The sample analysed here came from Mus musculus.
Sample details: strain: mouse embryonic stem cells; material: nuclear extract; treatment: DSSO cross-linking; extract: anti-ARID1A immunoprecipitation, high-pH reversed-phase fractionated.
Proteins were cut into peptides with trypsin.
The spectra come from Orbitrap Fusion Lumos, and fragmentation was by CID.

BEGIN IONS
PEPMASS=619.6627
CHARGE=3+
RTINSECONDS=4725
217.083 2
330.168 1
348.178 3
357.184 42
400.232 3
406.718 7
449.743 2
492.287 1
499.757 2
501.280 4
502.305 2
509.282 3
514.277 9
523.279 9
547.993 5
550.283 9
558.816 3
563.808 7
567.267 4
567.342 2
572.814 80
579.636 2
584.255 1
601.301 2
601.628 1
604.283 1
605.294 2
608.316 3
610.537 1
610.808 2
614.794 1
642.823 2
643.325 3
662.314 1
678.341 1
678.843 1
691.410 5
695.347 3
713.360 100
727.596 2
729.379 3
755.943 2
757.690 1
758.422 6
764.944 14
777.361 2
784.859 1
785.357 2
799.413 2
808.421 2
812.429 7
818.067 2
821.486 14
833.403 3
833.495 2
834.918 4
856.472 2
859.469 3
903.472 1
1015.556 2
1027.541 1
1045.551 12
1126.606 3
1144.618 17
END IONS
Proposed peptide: LQFLAGQTWVPDTPQR
Confidence in the match: 99%
Also possible: none
Molecular formula: C85H129N23O24; Error: +4.4 ppm; Bonds covered: 9 of 15; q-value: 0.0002; From protein: Developmental pluripotency-associated protein 2 (Dppa2, Q9CWH0); Location: 232-247; Order taken from the database: L1-Q2, F3-L4, G6-Q7, P11-D12, P14-R16
What each peak is:
- 217.083: internal DT
- 348.178: y_6-H2O++
- 357.184: y_6++
- 400.232: y_3+
- 406.718: y_7++
- 499.757: y_8++
- 501.280: y_4+
- 502.305: b_4+
- 550.283: y_9++
- 642.823: y_11++
- 643.325: y_11++ M+1
- 678.341: y_12++
- 678.843: y_12++ M+1
- 695.347: y_6-H2O+
- 713.360: y_6+
- 758.422: b_7+
- 799.413: y_14-H2O++
- 808.421: y_14++
- 812.429: y_7+
- 859.469: b_8+
- 1027.541: b_9-H2O+
- 1045.551: b_9+
- 1126.606: b_10-H2O+
- 1144.618: b_10+